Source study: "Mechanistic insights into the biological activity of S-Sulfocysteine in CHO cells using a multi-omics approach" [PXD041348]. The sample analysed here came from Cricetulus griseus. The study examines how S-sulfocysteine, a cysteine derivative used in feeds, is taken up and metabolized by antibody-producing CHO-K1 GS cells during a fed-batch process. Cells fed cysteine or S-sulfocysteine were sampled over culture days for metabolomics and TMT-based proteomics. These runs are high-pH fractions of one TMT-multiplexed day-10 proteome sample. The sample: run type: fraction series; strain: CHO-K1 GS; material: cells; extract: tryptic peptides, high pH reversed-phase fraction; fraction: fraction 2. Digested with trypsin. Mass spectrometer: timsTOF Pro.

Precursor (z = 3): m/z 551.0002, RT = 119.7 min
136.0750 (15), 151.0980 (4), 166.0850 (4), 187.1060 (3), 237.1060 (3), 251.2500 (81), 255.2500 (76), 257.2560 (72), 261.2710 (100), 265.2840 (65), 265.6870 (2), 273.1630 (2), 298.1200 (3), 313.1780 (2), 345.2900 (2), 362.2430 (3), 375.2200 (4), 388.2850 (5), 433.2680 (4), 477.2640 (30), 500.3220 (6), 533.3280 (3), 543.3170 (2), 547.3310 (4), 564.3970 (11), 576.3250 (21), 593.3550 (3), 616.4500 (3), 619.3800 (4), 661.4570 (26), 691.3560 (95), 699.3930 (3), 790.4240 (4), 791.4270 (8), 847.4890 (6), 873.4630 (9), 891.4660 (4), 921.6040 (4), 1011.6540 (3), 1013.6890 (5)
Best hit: (tmtpro)-GDVDVTVPK(tmtpro)I, 50% / (tmtpro)-GDVDVTVPK(tmtpro)L, 50%
The sequence fits with Ile and with Leu.
Fragment assignments (top candidate): 564.3970 = y2, 661.4570 = y3, 362.2430 = b1, 477.2640 = b2, 576.3250 = b3, 691.3560 = b4, 790.4240 = b5, 891.4660 = b6, 873.4630 = b6-H2O